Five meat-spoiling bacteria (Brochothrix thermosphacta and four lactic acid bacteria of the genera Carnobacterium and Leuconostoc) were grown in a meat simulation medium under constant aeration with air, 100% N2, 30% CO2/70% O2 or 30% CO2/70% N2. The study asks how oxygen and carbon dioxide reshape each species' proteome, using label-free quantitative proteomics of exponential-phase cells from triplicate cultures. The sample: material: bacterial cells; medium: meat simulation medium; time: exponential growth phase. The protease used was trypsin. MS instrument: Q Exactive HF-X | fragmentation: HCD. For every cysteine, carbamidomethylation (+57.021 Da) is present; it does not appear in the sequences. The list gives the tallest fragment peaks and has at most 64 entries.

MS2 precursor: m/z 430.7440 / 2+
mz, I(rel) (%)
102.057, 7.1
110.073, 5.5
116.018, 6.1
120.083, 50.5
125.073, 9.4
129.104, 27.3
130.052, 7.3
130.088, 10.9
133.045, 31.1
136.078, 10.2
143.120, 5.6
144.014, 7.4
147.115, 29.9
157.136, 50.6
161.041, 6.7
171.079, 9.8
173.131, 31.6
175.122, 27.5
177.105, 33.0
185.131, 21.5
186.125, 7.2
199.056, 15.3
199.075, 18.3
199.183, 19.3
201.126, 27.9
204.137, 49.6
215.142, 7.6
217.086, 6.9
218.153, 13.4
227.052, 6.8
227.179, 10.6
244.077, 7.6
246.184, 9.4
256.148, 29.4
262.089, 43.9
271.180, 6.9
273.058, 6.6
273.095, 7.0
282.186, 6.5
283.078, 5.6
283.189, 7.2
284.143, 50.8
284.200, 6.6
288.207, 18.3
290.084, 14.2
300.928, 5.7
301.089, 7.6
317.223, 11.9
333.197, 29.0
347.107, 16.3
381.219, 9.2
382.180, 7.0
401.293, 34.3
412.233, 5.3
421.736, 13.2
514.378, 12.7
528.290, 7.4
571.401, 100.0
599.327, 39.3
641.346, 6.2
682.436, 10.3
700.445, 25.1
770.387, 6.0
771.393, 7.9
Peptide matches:
1. CEGLIIR, very strong
Mods: only the fixed ones | Molecular formula: C36H65N11O11S | Monoisotopic mass: 859.4586 Da | Mass error: +17.3 ppm | Bond coverage: 6 of 6 | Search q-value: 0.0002 | Protein's organism: Brochothrix thermosphacta | Neutral mass: 859.473 Da
Assignments: Imm-E = 102.057; a1 = 133.045; y1 = 175.122; a2 = 262.089; y2-NH3 = 271.180; int. GLI = 284.200; y2 = 288.207; b2 = 290.084; b3 = 347.107; y3 = 401.293; parent-H2O++ = 421.736; y4 = 514.378; y5 = 571.401; y6-H2O = 682.436; y6 = 700.445